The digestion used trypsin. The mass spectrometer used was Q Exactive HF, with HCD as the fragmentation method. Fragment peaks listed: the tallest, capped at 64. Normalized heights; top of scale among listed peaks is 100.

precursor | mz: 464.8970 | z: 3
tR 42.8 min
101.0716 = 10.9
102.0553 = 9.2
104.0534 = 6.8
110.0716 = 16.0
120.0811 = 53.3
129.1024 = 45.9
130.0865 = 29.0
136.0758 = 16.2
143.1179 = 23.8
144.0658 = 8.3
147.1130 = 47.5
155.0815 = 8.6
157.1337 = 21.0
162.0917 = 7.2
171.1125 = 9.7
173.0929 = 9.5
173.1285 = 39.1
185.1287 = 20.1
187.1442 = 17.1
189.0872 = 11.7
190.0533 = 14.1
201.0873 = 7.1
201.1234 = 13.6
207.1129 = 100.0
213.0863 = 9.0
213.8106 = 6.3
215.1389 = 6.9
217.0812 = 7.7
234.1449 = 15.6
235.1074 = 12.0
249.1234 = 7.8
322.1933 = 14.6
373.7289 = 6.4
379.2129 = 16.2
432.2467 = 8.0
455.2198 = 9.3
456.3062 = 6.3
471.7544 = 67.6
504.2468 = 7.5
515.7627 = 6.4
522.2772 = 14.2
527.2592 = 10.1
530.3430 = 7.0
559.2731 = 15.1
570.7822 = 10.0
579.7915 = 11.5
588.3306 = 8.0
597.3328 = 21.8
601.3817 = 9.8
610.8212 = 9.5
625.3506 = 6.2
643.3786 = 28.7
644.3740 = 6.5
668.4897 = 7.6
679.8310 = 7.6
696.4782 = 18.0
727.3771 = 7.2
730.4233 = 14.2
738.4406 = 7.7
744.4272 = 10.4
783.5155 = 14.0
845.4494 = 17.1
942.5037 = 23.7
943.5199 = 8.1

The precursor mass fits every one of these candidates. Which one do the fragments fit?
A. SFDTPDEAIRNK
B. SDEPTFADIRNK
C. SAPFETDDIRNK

The peptide is SFDTPDEAIRNK (A). Counting the matched b and y ions gives 10 for A, 3 for B and 2 for C.

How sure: 99%
Peak identities: a2 at 207.1129 | y8^2 at 471.7544 | imm F at 120.0811 | y1 at 147.1130 | y1-18 at 129.1024 | y1-17 at 130.0865 | y8 at 942.5037 | y7 at 845.4494 | y6 at 730.4233 | y9^2 at 522.2772 | b2 at 235.1074 | y10^2 at 579.7915 | y10-18^2 at 570.7822 | y5 at 601.3817 | imm E at 102.0553 | y4 at 530.3430